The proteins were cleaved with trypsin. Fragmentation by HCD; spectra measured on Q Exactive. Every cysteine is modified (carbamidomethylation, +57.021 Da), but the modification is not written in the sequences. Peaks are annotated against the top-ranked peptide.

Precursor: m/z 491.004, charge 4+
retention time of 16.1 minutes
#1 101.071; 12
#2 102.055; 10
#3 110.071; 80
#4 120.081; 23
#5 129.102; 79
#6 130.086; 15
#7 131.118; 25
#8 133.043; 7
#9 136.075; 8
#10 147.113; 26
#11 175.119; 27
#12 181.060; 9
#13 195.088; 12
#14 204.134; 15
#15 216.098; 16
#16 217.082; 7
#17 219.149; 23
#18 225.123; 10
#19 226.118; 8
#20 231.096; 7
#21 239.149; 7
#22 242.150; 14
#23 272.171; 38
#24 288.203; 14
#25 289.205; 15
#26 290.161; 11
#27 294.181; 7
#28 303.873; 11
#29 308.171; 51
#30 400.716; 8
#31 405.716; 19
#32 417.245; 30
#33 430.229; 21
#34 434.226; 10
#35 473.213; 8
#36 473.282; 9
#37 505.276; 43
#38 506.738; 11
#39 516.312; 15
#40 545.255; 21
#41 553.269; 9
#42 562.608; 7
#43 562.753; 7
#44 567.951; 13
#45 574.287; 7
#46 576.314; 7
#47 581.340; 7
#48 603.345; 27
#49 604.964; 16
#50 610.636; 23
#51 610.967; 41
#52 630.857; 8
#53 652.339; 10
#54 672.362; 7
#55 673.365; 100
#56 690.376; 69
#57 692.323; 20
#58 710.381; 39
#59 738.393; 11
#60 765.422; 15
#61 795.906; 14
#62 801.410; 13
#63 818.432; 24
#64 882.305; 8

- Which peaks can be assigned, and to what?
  {"175.119": "y1 +R", "417.245": "y3 +LE", "516.312": "y4 +V", "603.345": "y5 +S", "690.376": "y6 +S", "818.432": "y7 +Q", "738.393": "y13++", "795.906": "y14++ +D", "242.150": "b2 +LQ", "672.362": "y6-H2O", "801.410": "y7-NH3", "400.716": "y7-H2O++", "225.123": "b2-NH3", "101.071": "Imm-Q", "102.055": "Imm-E"}

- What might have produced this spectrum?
  1. LQEDTDKANKQSSVLER, 0.99

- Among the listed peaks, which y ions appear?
  y1, y3, y4, y5, y6, y7, y13 and y14.

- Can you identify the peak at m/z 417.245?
  m/z 417.245 is due to y3, that is, the last 3 residues (LER), charge 1+.